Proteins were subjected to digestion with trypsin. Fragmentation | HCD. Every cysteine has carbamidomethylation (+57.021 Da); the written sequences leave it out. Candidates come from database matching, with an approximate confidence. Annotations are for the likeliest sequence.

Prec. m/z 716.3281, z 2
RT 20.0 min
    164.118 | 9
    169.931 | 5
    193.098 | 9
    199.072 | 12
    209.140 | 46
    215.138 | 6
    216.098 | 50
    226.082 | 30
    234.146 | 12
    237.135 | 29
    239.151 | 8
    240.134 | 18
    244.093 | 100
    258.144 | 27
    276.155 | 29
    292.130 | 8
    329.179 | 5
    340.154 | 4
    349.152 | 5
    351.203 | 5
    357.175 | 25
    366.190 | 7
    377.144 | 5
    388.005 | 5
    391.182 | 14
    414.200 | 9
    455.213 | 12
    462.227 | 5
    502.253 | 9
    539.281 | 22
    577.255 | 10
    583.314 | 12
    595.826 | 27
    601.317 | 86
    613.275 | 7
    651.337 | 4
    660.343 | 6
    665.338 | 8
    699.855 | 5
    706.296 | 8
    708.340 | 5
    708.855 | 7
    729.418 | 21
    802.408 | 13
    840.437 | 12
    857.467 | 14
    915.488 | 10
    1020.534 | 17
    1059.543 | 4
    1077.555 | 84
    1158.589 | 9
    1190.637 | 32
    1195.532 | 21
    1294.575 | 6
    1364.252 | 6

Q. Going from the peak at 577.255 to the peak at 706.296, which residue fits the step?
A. The spacing comes out at 129.041. That corresponds to glutamate (E), residue mass 129.043.

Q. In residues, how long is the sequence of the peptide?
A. 12 residues in total.

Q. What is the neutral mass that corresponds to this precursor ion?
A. 1430.642 Da, calculated as (m/z − 1.00728) × 2.

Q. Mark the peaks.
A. 209.140 -> a2, 237.135 -> b2, 1195.532 -> y10, 234.146 -> y2, 577.255 -> y5, 706.296 -> y6, 366.190 -> b3-H2O, 613.275 -> b5, 1294.575 -> y11, 708.340 -> b6-H2O

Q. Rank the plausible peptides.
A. HVFNDLENNDSK, very high, 99%

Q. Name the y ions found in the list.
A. y2, y5, y6, y10 and y11.

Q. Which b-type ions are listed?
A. b2 and b5.

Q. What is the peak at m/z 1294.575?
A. The ion y11 accounts for m/z 1294.575: the last 11 residues (VFNDLENNDSK), charge 1+.